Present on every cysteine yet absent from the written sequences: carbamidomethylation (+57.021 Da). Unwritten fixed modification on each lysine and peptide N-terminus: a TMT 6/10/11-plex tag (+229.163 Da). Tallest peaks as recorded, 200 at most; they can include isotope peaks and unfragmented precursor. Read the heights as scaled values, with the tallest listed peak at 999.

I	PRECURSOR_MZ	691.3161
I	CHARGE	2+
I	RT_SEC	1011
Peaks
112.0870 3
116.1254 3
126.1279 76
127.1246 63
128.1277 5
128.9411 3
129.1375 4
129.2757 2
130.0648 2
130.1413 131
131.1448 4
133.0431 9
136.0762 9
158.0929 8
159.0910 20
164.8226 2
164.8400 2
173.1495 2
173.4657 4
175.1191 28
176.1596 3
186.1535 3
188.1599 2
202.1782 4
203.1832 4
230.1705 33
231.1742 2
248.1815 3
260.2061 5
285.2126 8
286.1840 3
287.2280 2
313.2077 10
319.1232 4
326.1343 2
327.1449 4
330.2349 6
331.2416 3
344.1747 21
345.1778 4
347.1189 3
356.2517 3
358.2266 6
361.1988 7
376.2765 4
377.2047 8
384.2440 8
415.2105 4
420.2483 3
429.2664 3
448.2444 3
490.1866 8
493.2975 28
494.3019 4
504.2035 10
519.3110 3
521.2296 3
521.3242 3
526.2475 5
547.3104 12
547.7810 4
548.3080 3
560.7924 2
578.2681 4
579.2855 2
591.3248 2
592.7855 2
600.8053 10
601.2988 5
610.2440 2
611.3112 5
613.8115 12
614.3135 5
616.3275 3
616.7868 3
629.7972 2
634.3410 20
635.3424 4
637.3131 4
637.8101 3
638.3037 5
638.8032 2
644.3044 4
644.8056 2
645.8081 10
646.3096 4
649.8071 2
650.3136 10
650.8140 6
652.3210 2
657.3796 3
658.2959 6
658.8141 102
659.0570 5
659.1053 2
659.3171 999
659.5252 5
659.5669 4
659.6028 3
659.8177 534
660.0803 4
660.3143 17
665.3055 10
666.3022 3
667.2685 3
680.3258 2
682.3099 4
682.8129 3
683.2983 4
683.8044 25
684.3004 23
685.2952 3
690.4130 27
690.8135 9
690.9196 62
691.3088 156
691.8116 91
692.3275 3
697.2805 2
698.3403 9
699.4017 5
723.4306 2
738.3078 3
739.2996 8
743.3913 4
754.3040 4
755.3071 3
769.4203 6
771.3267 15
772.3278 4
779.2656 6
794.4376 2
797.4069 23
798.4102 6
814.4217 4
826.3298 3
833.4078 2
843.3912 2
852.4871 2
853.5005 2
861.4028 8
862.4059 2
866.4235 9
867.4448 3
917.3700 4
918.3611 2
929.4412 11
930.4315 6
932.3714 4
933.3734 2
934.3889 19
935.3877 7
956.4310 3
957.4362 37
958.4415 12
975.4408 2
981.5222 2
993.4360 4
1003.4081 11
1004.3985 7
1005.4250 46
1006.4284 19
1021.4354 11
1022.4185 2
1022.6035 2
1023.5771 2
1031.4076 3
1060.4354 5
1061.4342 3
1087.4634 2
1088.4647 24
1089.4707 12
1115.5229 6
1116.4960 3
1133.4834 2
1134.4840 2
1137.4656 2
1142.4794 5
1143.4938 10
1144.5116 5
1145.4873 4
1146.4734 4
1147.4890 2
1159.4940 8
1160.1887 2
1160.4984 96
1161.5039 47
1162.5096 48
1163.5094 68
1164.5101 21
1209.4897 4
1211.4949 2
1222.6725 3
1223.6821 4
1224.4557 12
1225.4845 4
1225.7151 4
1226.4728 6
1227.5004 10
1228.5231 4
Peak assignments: 175.12 y1 +R, 361.20 y2 +W, 521.23 y3 +C, 771.33 y5 +SY, 934.39 y6 +Y, 1005.43 y7 +A, 377.20 b1 +M(ox), 448.24 b2 +A, 611.31 b3 +Y, 698.34 b4 +S, 861.40 b5 +Y, 1021.44 b6 +C, 158.09 y1-NH3, 344.17 y2-NH3, 504.20 y3-NH3, 667.27 y4-NH3, 754.30 y5-NH3, 917.37 y6-NH3, 384.24 b2-CH4SO, 547.31 b3-CH4SO, 634.34 b4-CH4SO, 680.33 b4-H2O, 797.41 b5-CH4SO, 843.39 b5-H2O, 957.44 b6-CH4SO, 420.25 a2, 833.41 a5, 993.44 a6, 659.32 p-CH4SO++, 682.31 p-H2O++, 112.09 R-NH3 immonium, 133.04 C(cam) immonium, 136.08 Y immonium, 159.09 W immonium, 230.17 intact tag, 126.13 tag reporter, 127.12 tag reporter, 128.13 tag reporter, 129.14 tag reporter, 130.14 tag reporter, 131.14 tag reporter, 231.17 intact tag 13C, 345.18 y2-NH3 13C, 635.34 b4-CH4SO 13C, 682.81 p-H2O++ 13C, 755.31 y5-NH3 13C, 772.33 y5 13C, 798.41 b5-CH4SO 13C, 862.41 b5 13C, 935.39 y6 13C, 958.44 b6-CH4SO 13C, 1006.43 y7 13C
Proposed peptide: M(ox)AYSYCWR (probable, 90%)
Error: +1.4 ppm
Cleavages seen: 7 of 7
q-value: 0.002
Order taken from the database: none

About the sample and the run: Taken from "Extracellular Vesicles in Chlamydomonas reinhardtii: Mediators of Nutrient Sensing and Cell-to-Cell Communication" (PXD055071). Species of origin: Chlamydomonas reinhardtii. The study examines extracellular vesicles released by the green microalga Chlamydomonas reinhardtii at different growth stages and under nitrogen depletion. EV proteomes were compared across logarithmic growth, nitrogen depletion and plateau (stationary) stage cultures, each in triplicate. Conditions of this sample: material: extracellular vesicles from culture medium. The proteins had been digested by trypsin. Fragment spectra were generated by HCD and measured on Orbitrap Fusion.